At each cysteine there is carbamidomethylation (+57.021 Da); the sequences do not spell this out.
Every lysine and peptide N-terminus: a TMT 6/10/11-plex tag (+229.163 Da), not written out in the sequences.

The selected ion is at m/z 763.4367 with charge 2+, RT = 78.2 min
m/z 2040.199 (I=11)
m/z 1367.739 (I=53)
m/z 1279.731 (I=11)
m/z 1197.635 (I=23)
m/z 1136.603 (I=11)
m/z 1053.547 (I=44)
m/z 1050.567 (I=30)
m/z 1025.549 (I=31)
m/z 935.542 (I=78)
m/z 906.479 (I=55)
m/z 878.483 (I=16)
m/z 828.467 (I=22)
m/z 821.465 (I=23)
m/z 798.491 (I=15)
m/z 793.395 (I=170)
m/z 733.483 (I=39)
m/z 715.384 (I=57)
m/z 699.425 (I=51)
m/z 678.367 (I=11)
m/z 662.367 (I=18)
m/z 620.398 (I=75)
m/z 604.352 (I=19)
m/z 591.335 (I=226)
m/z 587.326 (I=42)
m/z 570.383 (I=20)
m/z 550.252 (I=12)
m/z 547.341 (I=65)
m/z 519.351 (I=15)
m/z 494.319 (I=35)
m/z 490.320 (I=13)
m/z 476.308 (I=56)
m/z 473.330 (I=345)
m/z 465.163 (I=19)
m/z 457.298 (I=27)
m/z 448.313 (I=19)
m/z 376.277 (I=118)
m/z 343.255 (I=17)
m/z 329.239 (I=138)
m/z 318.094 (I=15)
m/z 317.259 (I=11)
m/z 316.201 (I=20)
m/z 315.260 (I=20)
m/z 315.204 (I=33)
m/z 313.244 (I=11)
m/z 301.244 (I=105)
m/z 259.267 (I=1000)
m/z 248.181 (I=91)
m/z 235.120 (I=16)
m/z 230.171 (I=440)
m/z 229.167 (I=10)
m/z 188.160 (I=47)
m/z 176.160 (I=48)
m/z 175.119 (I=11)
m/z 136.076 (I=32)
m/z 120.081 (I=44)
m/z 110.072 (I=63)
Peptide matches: {"VFN[Deamidated]SDIFPK": "99%"}
Mods: deamidation on N3
Chemical formula: C67[13C]8H114N12[15N]2O19
Error: -0.3 ppm
Organism: Bacillus subtilis
Order taken from the database: none
Marked peaks:
m/z 2040.199 (I=11) unassigned
m/z 1367.739 (I=53) unassigned
m/z 1279.731 (I=11) unassigned
m/z 1197.635 (I=23) y8
m/z 1136.603 (I=11) unassigned
m/z 1053.547 (I=44) b7
m/z 1050.567 (I=30) y7
m/z 1025.549 (I=31) a7
m/z 935.542 (I=78) y6
m/z 906.479 (I=55) b6
m/z 878.483 (I=16) a6
m/z 828.467 (I=22) unassigned
m/z 821.465 (I=23) unassigned
m/z 798.491 (I=15) unassigned
m/z 793.395 (I=170) b5
m/z 733.483 (I=39) y4
m/z 715.384 (I=57) unassigned
m/z 699.425 (I=51) unassigned
m/z 678.367 (I=11) b4
m/z 662.367 (I=18) unassigned
m/z 620.398 (I=75) y3
m/z 604.352 (I=19) unassigned
m/z 591.335 (I=226) b3
m/z 587.326 (I=42) unassigned
m/z 570.383 (I=20) unassigned
m/z 550.252 (I=12) unassigned
m/z 547.341 (I=65) unassigned
m/z 519.351 (I=15) unassigned
m/z 494.319 (I=35) unassigned
m/z 490.320 (I=13) unassigned
m/z 476.308 (I=56) b2
m/z 473.330 (I=345) y2
m/z 465.163 (I=19) int. FN[Deamidated]SD
m/z 457.298 (I=27) unassigned
m/z 448.313 (I=19) a2
m/z 376.277 (I=118) y1
m/z 343.255 (I=17) unassigned
m/z 329.239 (I=138) b1
m/z 318.094 (I=15) int. N[Deamidated]SD
m/z 317.259 (I=11) unassigned
m/z 316.201 (I=20) unassigned
m/z 315.260 (I=20) unassigned
m/z 315.204 (I=33) unassigned
m/z 313.244 (I=11) unassigned
m/z 301.244 (I=105) a1
m/z 259.267 (I=1000) unassigned
m/z 248.181 (I=91) unassigned
m/z 235.120 (I=16) unassigned
m/z 230.171 (I=440) tag ion
m/z 229.167 (I=10) unassigned
m/z 188.160 (I=47) unassigned
m/z 176.160 (I=48) unassigned
m/z 175.119 (I=11) unassigned
m/z 136.076 (I=32) unassigned
m/z 120.081 (I=44) imm(F)
m/z 110.072 (I=63) unassigned

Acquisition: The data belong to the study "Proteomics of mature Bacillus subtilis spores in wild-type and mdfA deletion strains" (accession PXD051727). Species of origin: Bacillus subtilis PY79. Proteins were digested with trypsin. The instrument used was Orbitrap Fusion.